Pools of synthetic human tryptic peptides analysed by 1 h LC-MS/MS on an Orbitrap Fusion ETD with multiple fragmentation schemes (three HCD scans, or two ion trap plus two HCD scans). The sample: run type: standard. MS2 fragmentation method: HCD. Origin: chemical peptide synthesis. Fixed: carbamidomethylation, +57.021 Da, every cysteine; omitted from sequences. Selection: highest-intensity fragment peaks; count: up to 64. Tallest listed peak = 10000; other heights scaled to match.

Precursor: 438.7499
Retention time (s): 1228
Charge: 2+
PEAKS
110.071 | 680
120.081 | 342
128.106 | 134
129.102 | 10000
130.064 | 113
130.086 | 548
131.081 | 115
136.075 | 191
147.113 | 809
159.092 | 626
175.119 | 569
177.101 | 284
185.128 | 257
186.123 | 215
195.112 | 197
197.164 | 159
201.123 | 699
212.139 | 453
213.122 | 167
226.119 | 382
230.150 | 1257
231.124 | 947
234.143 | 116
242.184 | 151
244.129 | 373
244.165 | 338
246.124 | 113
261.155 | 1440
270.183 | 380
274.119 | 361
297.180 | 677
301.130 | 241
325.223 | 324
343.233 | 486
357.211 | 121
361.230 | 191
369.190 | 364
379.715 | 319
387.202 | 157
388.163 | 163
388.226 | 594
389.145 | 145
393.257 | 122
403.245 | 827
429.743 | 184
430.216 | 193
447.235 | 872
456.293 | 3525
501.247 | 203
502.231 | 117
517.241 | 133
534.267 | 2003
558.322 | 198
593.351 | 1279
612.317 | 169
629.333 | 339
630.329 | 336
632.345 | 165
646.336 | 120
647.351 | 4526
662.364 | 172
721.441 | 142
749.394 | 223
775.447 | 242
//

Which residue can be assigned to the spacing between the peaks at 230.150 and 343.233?
Peak-to-peak difference 113.083; matches leucine or isoleucine (L/I), residue mass 113.084.

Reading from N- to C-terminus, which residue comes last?
Lysine [K].

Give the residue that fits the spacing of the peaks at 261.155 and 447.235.
The spacing comes out at 186.080. That corresponds to tryptophan (W), residue mass 186.079.

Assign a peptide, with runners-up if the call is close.
TKLSWNK (high, 99%)

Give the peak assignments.
129.102 y1-H2O+
130.086 y1-NH3+
147.113 y1+
159.092 Imm-W
212.139 b2-H2O+
213.122 b2-NH3+
230.150 b2+
244.129 y2-NH3+
261.155 y2+
325.223 b3-H2O+
343.233 b3+
369.190 int(LSW-H2O)
379.715 y6-NH3++
387.202 int(LSW)
388.163 int(SWN)
388.226 y6++
429.743 p-H2O++
447.235 y3+
501.247 int(LSWN)
517.241 y4-NH3+
534.267 y4+
630.329 y5-NH3+
647.351 y5+
775.447 y6+